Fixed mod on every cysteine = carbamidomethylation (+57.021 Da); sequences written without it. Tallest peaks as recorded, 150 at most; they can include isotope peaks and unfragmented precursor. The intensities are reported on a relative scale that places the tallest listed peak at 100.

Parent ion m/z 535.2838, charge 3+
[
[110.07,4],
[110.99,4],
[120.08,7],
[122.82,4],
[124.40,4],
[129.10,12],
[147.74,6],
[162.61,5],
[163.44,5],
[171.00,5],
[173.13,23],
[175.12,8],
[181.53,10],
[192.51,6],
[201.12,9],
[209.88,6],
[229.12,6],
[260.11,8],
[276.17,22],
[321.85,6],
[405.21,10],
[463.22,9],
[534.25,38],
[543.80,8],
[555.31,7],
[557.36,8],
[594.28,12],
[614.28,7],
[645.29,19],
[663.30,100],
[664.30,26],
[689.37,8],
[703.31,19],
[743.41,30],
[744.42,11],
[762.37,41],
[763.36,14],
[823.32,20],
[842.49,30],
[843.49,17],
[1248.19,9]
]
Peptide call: IAKLMADVVEEETR
P(correct): 99%
Also possible: -
Elemental formula: C68H118N18O24S | Theoretical neutral mass: 1602.8287 Da | Intensity explained: 55% | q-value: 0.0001 | Organism: Homo sapiens | Neutral mass: 1602.830 Da | Order taken from the database: I1-D7
Assigned peaks:
* 663.30 = y5
* 762.37 = y6
* 842.49 = b8
* 743.41 = b7
* 664.30 = y5 13C
* 276.17 = y2
* 645.29 = y5-H2O
* 843.49 = b8 13C
* 744.42 = b7 13C
* 405.21 = y3
* 201.12 = int VE-CO
* 175.12 = y1
* 229.12 = int VE

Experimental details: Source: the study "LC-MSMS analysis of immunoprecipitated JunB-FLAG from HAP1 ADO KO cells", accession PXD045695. The sample was taken from Homo sapiens. Sample details: strain: HAP1; material: cells; genotype: ADO knockout, transfected with JUNB-FLAG plasmid; health: chronic myelogenous leukemia derived cell line; treatment: non-targeting control siRNA; dose: 25 nM siRNA; medium: IMDM; extract: JUNB-FLAG immunoprecipitation (Flag-Trap), Arg-C digest. The fragmentation method was HCD, and the measurements were made on Orbitrap Eclipse.